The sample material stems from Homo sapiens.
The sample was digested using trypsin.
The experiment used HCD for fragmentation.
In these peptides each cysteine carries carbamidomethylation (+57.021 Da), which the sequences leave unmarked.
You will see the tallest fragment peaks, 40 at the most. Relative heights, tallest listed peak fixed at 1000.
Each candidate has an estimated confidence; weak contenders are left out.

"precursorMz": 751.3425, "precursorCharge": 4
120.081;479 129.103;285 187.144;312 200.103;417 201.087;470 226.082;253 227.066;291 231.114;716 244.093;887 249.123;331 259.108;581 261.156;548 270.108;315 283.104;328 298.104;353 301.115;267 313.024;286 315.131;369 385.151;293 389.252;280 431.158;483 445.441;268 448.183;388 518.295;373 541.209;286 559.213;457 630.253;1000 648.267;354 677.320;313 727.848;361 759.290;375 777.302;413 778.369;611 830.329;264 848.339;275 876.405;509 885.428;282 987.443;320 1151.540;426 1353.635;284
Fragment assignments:
immonium F	120.081
y1-18	129.103
internal-QA	200.103
internal-AE	201.087
internal-DQ	244.093
a2	249.123
b2-18	259.108
y2	261.156
internal-GDQ	301.115
internal-DQA	315.131
y3	389.252
b4-18	431.158
internal-FGDQ	448.183
y4	518.295
b5-18	559.213
b6-18	630.253
b6	648.267
y11^2+	677.320
y12^2+	727.848
b7-18	759.290
b7	777.302
y13^2+	778.369
b8-18	830.329
b8	848.339
y7	876.405
y15^2+	885.428
y8-17	987.443
y9	1151.540
y11	1353.635
Peptide candidates:
* EFGDQAEAAQDATLTTTTFQNEDEKNK (90%)
Modifications: none | Formula: C125H192N34O52 | Calculated monoisotopic mass: 3001.3425 Da | Precursor mass error: -0.5 ppm | Explained intensity: 77% | Cleavages seen: 12 of 26 | Observed mass: 3001.341 Da | Order taken from the database: E1-A6, A9-A12, T13-L14, F19-Q20, N21-D23, N26-K27